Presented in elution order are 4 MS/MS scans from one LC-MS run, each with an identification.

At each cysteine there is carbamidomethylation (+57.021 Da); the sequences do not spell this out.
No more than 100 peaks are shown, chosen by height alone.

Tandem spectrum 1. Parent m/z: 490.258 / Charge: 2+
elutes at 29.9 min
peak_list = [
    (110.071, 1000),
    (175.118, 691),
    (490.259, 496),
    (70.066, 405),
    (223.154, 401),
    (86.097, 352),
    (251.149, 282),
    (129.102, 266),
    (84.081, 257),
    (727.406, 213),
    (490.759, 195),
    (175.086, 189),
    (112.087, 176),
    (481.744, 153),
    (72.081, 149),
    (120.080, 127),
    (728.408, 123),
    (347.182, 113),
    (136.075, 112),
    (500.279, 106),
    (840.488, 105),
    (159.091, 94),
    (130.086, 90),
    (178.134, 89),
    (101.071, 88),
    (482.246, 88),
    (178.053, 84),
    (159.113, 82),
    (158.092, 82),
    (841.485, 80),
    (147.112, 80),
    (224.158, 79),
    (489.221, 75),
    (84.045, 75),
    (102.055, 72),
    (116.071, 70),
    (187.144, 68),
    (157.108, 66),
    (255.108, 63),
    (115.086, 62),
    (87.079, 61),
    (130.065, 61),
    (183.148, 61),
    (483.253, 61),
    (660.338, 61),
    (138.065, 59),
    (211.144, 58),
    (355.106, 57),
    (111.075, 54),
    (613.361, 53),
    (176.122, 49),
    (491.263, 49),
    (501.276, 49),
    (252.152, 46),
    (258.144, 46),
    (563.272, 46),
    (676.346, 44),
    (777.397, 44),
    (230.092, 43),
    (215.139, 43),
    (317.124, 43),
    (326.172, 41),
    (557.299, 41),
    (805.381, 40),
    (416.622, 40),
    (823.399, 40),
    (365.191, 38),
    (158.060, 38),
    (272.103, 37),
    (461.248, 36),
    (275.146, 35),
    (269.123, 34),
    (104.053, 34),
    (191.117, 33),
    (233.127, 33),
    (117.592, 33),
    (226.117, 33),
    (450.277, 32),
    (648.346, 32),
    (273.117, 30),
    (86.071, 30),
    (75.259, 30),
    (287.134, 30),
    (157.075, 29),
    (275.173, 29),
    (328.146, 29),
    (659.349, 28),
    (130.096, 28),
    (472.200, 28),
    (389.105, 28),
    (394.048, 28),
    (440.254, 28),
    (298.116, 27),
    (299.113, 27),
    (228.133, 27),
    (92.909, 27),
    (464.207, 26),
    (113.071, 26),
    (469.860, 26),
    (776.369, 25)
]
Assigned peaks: 175.118 (y1+ +R) | 660.338 (y5+) | 823.399 (y6+ +Y) | 563.272 (b4+) | 676.346 (b5+ +I) | 805.381 (b6+ +E) | 157.108 (y1-H2O+) | 158.092 (y1-NH3+) | 287.134 (y2-NH3+) | 777.397 (a6+) | 481.744 (p-NH3++) | 490.259 (p++) | 84.045 (immonium E-H2O) | 86.097 (immonium L/I) | 102.055 (immonium E) | 112.087 (immonium R-NH3) | 136.075 (immonium Y) | 159.091 (immonium W) | 176.122 (y1+ M+1) | 482.246 (p-NH3++ M+1) | 490.759 (p++ M+1) | 491.263 (p++ M+2)
Ranked matches: {"RYWGIER": "99%"}
Molecular formula: C45H66N14O11 | Cleavages seen: 5 of 6 | From protein: thioredoxin-dependent peroxiredoxin (bcp, A0A0K2GAH9) | Location: 116-122 | Species: Nitrospira moscoviensis
Probable co-eluting peptide: HLNIPIDR (2+, m/z 489.28): 251.149 (b2+) | 365.191 (b3+) | 500.279 (y4+) | 613.361 (y5+) | 727.406 (y6+) | 840.488 (y7+)

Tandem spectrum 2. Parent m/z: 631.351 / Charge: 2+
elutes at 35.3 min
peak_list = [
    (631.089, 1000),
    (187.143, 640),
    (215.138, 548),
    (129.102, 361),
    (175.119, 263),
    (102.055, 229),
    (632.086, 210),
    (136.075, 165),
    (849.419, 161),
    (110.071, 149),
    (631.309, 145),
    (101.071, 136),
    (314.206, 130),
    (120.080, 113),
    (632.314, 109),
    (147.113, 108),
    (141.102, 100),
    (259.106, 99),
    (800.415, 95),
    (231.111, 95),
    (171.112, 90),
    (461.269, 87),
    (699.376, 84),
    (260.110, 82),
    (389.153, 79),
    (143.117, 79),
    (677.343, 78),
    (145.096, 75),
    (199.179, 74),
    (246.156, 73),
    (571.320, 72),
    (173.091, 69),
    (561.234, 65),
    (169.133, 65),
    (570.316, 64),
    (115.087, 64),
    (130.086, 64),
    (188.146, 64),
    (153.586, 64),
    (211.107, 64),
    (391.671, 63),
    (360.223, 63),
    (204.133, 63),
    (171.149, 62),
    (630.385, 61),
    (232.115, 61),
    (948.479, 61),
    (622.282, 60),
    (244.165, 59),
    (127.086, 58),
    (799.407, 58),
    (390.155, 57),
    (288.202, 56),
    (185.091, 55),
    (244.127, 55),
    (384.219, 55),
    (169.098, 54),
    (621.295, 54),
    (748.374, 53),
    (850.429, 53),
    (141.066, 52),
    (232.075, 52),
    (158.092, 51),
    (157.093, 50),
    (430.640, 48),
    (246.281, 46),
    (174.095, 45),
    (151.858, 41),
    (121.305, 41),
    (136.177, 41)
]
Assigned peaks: 147.113 (y1+ +K) | 204.133 (y2+ +G) | 360.223 (y4+ +GV) | 461.269 (y5+ +T) | 677.343 (y7+ +TD) | 748.374 (y8+ +A) | 849.419 (y9+ +T) | 215.138 (b2+ +TI) | 314.206 (b3+ +V) | 129.102 (y1-H2O+) | 130.086 (y1-NH3+) | 187.143 (a2+) | 188.146 (a2+ M+1) | 850.429 (y9+ M+1)
Ranked matches: {"TIVVTATDTGVGK": "99%"}
Molecular formula: C54H96N14O20 | Cleavages seen: 9 of 12 | From protein: ATP-dependent dethiobiotin synthetase BioD (bioD, A0A0K2GD19) | Location: 4-16 | Species: Nitrospira moscoviensis

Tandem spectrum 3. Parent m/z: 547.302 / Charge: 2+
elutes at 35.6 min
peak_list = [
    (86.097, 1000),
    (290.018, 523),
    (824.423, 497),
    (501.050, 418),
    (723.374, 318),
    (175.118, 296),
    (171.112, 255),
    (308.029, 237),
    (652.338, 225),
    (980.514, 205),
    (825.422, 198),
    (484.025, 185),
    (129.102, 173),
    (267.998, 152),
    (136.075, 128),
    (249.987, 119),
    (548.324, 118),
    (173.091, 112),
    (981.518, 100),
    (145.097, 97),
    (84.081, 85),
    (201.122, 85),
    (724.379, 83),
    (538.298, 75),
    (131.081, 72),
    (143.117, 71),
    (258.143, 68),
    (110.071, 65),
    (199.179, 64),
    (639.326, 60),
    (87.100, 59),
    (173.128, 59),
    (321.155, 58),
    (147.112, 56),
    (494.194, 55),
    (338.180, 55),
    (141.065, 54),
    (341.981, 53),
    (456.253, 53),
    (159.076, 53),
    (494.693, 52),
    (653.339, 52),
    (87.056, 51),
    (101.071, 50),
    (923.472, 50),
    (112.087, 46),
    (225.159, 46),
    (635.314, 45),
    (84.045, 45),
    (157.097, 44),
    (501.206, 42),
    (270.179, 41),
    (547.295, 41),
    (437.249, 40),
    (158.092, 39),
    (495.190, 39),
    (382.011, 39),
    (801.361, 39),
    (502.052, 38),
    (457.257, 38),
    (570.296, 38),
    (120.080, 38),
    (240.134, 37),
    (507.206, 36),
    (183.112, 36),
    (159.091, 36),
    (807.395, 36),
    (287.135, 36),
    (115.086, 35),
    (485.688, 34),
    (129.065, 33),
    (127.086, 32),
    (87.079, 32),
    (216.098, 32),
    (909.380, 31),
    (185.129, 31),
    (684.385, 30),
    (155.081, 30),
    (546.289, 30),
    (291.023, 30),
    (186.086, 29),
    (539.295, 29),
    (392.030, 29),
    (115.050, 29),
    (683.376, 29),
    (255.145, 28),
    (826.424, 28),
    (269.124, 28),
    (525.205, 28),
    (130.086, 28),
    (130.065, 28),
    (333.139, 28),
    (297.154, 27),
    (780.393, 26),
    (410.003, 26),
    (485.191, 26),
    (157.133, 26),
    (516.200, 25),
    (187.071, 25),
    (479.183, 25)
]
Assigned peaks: 175.118 (y1+ +R) | 338.180 (y2+ +Y) | 437.249 (y3+ +V) | 538.298 (y4+ +T) | 652.338 (y5+ +N) | 723.374 (y6+ +A) | 824.423 (y7+ +T) | 980.514 (y9+ +GV) | 171.112 (b2+ +LG) | 270.179 (b3+ +V) | 158.092 (y1-NH3+) | 321.155 (y2-NH3+) | 635.314 (y5-NH3+) | 807.395 (y7-NH3+) | 143.117 (a2+) | 129.102 (int GV-CO) | 145.097 (int TA-CO) | 155.081 (int TA-H2O) | 157.097 (int GV) | 173.091 (int TA) | 173.128 (int VT-CO) | 183.112 (int VT-H2O) | 186.086 (int AN) | 201.122 (int VT) | 216.098 (int NT) | 240.134 (int GVT-H2O) | 258.143 (int GVT) | 269.124 (int TAN-H2O) | 287.135 (int TAN) | 86.097 (immonium L/I) | 87.056 (immonium N) | 112.087 (immonium R-NH3) | 136.075 (immonium Y) | 87.100 (immonium L/I M+1) | 653.339 (y5+ M+1) | 724.379 (y6+ M+1) | 825.422 (y7+ M+1) | 826.424 (y7+ M+2) | 981.518 (y9+ M+1)
Ranked matches: {"LGVTANTVYR": "99%"}
Molecular formula: C48H80N14O15 | Cleavages seen: 9 of 9 | From protein: HTH cro/C1-type domain-containing protein (NITMOv2_1394, A0A0K2GA19) | Location: 25-34 | Species: Nitrospira moscoviensis

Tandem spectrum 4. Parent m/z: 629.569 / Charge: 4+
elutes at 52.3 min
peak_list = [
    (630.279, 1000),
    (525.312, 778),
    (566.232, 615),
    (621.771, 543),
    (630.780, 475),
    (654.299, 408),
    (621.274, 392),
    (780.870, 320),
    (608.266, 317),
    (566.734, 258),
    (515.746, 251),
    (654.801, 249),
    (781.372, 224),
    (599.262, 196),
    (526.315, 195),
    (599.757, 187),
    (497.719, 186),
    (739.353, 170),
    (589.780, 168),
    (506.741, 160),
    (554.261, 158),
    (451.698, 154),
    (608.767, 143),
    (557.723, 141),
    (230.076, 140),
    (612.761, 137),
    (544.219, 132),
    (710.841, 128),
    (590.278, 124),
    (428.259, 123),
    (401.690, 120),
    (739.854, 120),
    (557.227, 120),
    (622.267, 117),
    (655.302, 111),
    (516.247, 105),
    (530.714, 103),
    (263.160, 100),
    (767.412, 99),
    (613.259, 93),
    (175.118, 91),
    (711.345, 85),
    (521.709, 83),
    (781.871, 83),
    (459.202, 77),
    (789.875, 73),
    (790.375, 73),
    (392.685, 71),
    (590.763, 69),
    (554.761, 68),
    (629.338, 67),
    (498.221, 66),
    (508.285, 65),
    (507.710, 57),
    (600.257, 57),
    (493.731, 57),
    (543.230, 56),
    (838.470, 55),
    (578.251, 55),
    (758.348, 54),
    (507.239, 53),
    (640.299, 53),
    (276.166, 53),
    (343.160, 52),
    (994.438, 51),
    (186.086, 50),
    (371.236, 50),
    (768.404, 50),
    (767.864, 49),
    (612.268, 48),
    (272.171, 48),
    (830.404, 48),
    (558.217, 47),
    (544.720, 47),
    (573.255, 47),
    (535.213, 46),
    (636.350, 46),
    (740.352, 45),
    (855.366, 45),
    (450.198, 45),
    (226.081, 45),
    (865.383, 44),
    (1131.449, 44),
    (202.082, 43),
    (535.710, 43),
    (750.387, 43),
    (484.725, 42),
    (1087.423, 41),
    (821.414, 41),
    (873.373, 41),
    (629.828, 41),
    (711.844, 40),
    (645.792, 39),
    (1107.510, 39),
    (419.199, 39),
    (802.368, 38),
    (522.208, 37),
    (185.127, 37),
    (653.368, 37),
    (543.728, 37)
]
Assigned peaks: 175.118 (y1+ +R) | 371.236 (y3+ +PV) | 428.259 (y4+ +G) | 525.312 (y5+ +P) | 263.160 (y5++) | 653.368 (y6+ +Q) | 767.412 (y7+ +N) | 865.383 (b7+) | 994.438 (b8+ +E) | 497.719 (b8++) | 1107.510 (b9+ +L) | 554.261 (b9++) | 589.780 (b10++ +A) | 654.299 (b11++ +E) | 710.841 (b12++ +L) | 739.353 (b13++ +G) | 789.875 (b14++ +T) | 508.285 (y5-NH3+) | 636.350 (y6-NH3+) | 750.387 (y7-NH3+) | 821.414 (y8-NH3+) | 226.081 (b2-H2O+) | 645.792 (b11-NH3++) | 780.870 (b14-H2O++) | 830.404 (b15-H2O++) | 498.221 (b8++ M+1) | 526.315 (y5+ M+1) | 554.761 (b9++ M+1) | 590.278 (b10++ M+1) | 654.801 (b11++ M+1) | 655.302 (b11++ M+2) | 711.345 (b12++ M+1) | 711.844 (b12++ M+2) | 739.854 (b13++ M+1) | 740.352 (b13++ M+2) | 781.372 (b14-H2O++ M+1) | 781.871 (b14-H2O++ M+2) | 790.375 (b14++ M+1)
Ranked matches: {"NEAERQHELAELGTVANQPGPVR": "99%"}
Molecular formula: C105H171N35O37 | Cleavages seen: 14 of 22 | From protein: DUF3209 domain-containing protein (NITMOv2_1591, A0A0K2GAP3) | Location: 21-43 | Species: Nitrospira moscoviensis

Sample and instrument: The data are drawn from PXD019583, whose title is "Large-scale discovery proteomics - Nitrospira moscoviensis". This one is from Nitrospira moscoviensis. Sample details: run type: fraction series; strain: M-1; genome: NZ_CP011801.1; material: cells; medium: NOB mineral salts medium with nitrite; setting: membrane bioreactor, steady state; extract: soluble protein fraction, high pH reversed-phase fractionated; fraction: high pH fraction 3. Proteolysis: trypsin. The peptides were measured on Q Exactive.